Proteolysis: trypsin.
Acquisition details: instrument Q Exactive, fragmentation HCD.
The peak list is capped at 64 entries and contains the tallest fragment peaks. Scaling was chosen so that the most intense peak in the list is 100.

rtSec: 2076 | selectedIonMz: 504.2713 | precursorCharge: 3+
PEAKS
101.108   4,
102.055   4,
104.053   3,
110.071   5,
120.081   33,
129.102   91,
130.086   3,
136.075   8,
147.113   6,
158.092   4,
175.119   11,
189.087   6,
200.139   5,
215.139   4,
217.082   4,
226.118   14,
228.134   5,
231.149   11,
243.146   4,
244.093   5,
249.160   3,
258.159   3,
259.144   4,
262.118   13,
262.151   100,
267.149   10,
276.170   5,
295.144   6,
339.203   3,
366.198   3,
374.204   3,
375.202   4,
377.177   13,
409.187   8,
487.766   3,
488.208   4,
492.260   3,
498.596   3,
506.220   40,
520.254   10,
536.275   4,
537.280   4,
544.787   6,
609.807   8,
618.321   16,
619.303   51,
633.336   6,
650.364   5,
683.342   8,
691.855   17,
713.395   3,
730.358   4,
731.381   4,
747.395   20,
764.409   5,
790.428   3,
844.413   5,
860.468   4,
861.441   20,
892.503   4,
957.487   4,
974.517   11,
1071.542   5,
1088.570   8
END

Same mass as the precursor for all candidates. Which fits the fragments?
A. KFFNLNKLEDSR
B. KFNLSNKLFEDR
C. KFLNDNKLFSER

A fits best.

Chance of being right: 0.99
What each peak is: y2 (262.151); y5 (619.303); y4 (506.220); imm. F (120.081); y7 (861.441); y6 (747.395); y11++ (691.855); y10++ (618.321); int(FN) (262.118); y3 (377.177); y1 (175.119); y8 (974.517); b4-NH3 (520.254); int(FF-CO) (267.149); y9 (1088.570); int(FFN) (409.187); y11-NH3++ (683.342); y10-NH3++ (609.807); y9++ (544.787); int(FF) (295.144); b5-NH3 (633.336); int(NL) (228.134); b5 (650.364); int(NL-CO) (200.139); b6 (764.409); y7-NH3 (844.413); y9-NH3 (1071.542); b2 (276.170); int(NK) (243.146); b4 (537.280); y4-H2O (488.208); y9-NH3++ (536.275); int(FNL) (375.202); imm. E (102.055); b7 (892.503); y1-NH3 (158.092); b2-NH3 (259.144); a1 (101.108); b2-H2O (258.159); y6++ (374.204); precursor-NH3+++ (498.596); y8++ (487.766)